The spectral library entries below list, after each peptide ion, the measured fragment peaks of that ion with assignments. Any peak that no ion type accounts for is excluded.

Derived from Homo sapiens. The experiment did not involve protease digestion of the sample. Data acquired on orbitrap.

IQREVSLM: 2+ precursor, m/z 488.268
ion at 150.058, 71 [y1] / ion at 242.150, 8 [b2] / ion at 263.143, 11 [y2] / ion at 398.251, 9 [b3]
ion at 499.299, 14 [a4] / ion at 510.267, 6 [b4-17] / ion at 527.294, 27 [b4] / ion at 598.367, 31 [a5]
ion at 626.362, 19 [b5] / ion at 685.400, 61 [a6] / ion at 695.384, 80 [b6-18] / ion at 713.393, 100 [b6]
ion at 734.386, 14 [y6] / ion at 798.482, 79 [a7] / ion at 808.469, 5 [b7-18] / ion at 826.479, 14 [b7]
ion at 844.432, 8 [y7-18] / ion at 845.424, 6 [y7-17] / ion at 862.445, 19 [y7]
P(correct): 0.99

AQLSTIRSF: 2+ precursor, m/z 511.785
ion at 120.081, 100 [immonium F] / ion at 166.086, 78 [y1] / ion at 183.077, 10 [b2-17] / ion at 200.103, 26 [b2]
ion at 623.352, 8 [y5] / ion at 710.383, 32 [y6] / ion at 823.467, 53 [y7]
P(correct): 0.99

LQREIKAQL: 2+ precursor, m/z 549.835
ion at 132.102, 10 [y1] / ion at 242.150, 46 [b2] / ion at 243.134, 27 [y2-17] / ion at 398.251, 9 [b3]
ion at 484.288, 9 [b8(2+)] / ion at 499.299, 13 [a4] / ion at 510.266, 12 [b4-17] / ion at 527.295, 32 [b4]
ion at 612.383, 43 [a5] / ion at 640.377, 72 [b5] / ion at 768.473, 100 [b6] / ion at 811.515, 41 [a7]
ion at 821.498, 70 [b7-18] / ion at 839.510, 82 [b7] / ion at 950.544, 8 [b8-17] / ion at 968.555, 16 [y8-17]
ion at 985.578, 52 [y8]
P(correct): 0.99